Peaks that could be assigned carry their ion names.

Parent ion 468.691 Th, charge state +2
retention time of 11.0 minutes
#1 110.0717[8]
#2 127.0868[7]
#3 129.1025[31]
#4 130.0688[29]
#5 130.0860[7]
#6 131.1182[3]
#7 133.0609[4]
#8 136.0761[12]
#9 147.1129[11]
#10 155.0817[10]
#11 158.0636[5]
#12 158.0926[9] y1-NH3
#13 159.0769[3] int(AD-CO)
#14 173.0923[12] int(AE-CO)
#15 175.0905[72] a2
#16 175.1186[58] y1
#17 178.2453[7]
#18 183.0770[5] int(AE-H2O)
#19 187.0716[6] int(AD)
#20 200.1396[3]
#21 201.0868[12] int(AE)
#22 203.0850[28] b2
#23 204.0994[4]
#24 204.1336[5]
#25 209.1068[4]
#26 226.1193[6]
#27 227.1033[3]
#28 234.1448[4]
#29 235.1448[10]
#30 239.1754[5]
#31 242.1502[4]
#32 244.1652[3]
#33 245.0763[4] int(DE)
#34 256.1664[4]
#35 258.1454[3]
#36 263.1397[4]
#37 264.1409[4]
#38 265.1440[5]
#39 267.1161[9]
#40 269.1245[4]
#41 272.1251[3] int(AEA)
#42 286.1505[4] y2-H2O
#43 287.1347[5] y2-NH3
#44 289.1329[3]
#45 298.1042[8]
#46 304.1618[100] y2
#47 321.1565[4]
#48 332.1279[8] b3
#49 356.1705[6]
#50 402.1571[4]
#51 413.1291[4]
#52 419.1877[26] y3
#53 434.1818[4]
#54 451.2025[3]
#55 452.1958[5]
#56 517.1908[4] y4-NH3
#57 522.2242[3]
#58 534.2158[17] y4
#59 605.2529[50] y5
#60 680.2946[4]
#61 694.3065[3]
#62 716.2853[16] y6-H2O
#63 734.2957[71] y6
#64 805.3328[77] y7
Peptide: MAEADDER - high, 99%
PTMs: none | Chemical formula: C35H57N11O17S | Theoretical neutral mass: 935.3655 Da | Share of listed intensity explained: 68% | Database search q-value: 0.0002 | Measured neutral mass: 935.367 Da

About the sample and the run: Sample organism: Moorella thermoacetica ATCC 39073. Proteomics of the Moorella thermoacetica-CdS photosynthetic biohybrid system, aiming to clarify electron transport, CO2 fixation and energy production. Conditions of this sample: strain: ATCC 39073. Proteins were subjected to digestion with trypsin. MS/MS on Orbitrap Fusion Lumos, fragmentation by HCD.